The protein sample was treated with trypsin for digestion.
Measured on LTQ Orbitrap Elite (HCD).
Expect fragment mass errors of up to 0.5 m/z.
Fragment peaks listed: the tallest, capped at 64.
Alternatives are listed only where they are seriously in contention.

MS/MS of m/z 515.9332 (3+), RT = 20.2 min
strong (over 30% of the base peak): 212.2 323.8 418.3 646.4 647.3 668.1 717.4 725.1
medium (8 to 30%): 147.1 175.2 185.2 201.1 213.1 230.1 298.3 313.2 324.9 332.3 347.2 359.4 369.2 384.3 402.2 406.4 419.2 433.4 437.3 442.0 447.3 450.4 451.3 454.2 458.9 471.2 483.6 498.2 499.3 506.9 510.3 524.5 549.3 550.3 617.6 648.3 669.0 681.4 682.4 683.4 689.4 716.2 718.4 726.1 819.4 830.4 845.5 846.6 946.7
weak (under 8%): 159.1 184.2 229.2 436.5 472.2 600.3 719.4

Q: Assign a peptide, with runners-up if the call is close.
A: PNTWTTKAPMATAR
How sure: 0.99

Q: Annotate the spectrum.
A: imm W at 159.1 | y1 at 175.2 | a2 at 184.2 | b2 at 212.2 | y2-17 at 229.2 | b3 at 313.2 | y6(2+) at 323.8 | y3 at 347.2 | y7(2+) at 359.4 | y4 at 418.3 | y4+i at 419.2 | a4 at 471.2 | b4 or b9(2+) at 499.3 | y10(2+) at 524.5 | y5 at 549.3 | y5+i at 550.3 | y11(2+) at 617.6 | y6 at 646.4 | y6+i at 647.3 | y12(2+) at 668.1 | b6-18 at 683.4 | y7 at 717.4 | y7+i at 718.4 | y13(2+) at 725.1 | y8 at 845.5 | y9 at 946.7

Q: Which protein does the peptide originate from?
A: Kelch repeat protein (Ccel_0108, B8I4E2, Ruminiclostridium cellulolyticum), residues 31 to 44.

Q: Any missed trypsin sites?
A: Missed cleavages: 1; C-terminal to K7.

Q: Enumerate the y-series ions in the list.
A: y1, y3, y4, y5, y6, y7, y8, y9, y10, y11, y12 and y13.

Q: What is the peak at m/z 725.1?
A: The ion y13(2+) gives the peak at m/z 725.1; it corresponds to the last 13 residues (NTWTTKAPMATAR), charge 2+.